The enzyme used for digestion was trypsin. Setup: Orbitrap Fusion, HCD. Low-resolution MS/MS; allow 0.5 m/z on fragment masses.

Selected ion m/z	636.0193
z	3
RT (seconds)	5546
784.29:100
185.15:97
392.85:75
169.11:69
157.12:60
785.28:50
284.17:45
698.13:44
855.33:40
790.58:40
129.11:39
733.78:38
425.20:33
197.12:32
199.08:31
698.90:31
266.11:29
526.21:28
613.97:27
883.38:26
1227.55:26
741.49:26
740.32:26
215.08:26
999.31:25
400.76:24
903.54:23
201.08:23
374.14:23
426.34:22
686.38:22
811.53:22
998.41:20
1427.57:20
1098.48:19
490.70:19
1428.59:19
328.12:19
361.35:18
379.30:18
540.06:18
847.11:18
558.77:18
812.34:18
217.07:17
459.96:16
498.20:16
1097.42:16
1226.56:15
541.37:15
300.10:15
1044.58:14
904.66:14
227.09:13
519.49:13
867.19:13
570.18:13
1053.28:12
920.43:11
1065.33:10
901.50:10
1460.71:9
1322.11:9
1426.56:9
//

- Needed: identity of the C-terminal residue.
  Residue: arginine (R).

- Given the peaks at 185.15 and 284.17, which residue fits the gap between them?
  The match is valine (V): gap 99.02, residue mass 99.07.

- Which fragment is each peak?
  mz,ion
157.12,a(2)
185.15,b(2)
266.11,b(3)-H2O
284.17,b(3)
392.85,y(6)++
425.20,y(3)
490.70,y(8)-H2O++
613.97,y(10)++
741.49,b(14)++
784.29,y(6)
785.28,y(6) isotope
883.38,y(7)
998.41,y(8)
1097.42,y(9)
1226.56,y(10)
1426.56,y(12)

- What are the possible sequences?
  ALVPVSIEVDVPFDLHR
Confidence: 99%

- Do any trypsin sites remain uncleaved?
  There are none.

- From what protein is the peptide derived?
  Vigilin (hdlbp.L, A0A1L8GAR0), residues 967 to 983.

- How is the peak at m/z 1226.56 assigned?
  The peak at m/z 1226.56 comes from y(10), that is, the last 10 residues (EVDVPFDLHR), charge 1+.